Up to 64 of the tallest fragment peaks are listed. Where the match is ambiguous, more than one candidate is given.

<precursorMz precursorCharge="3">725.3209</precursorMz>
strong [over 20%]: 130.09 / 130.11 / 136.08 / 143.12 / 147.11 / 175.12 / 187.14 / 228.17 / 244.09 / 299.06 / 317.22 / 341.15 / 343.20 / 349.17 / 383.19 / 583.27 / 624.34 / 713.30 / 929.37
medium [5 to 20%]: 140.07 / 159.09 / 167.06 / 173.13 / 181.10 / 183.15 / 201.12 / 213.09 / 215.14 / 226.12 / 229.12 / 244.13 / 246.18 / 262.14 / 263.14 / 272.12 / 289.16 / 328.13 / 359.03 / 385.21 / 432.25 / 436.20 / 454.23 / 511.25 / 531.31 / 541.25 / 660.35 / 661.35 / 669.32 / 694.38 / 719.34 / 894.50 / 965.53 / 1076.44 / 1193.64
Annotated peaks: a1 (143.12), y1 (175.12), int PDQ (341.15), b3 (383.19), int PDQL (454.23), b4 (511.25), y4 (541.25), b5 (624.34), y6 (713.30), y8 (929.37), y9 (1076.44)
Best candidate: (cam)-LPDQLPM(ox)TEFSEGDNHDR (35%); alternatively (cam)-LPDQLP(ox)MTEFSEGDNHDR (5%); alternatively other (60%)
The peaks do not settle the modification site.
Neutral mass: 2172.941 Da

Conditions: Organism of origin: Equus caballus. Sample details: material: synovial fluid; health: healthy; collection: post mortem, abattoir; extract: ProteoMiner low-abundance protein enrichment, on-bead tryptic digest. Proteins were subjected to digestion with trypsin. The spectra were recorded on Q Exactive.